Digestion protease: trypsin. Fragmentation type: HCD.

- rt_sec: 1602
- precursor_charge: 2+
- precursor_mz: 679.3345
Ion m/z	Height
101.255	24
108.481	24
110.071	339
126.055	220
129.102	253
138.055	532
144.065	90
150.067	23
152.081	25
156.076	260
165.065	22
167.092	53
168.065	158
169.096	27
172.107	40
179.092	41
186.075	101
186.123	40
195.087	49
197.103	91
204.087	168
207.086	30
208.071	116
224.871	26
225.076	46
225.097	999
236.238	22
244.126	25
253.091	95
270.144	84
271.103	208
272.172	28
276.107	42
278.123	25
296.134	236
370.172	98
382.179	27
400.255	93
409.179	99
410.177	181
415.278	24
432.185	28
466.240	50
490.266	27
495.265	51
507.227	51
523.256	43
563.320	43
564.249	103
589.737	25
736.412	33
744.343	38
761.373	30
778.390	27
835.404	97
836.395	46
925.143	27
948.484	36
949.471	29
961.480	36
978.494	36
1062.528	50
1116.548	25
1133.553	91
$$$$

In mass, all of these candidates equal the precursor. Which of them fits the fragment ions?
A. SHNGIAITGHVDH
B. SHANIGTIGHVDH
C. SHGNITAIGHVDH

B fits best. Matched fragment ions of the b and y series: 8 for A, 14 for B and 7 for C.

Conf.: 99%
Assigned peaks:
110.071 immonium H
156.076 y1
167.092 int(GH-CO)
195.087 int(GH)
197.103 a2
207.086 b2-H2O
225.097 b2
253.091 y2-H2O
271.103 y2
278.123 b3-H2O
296.134 b3
370.172 y3
382.179 a4
409.179 int(GHVD)
410.177 b4
495.265 a5
507.227 y4
523.256 b5
564.249 y5
778.390 y7
835.404 y8
948.484 y9
1062.528 y10
1116.548 y11-NH3
1133.553 y11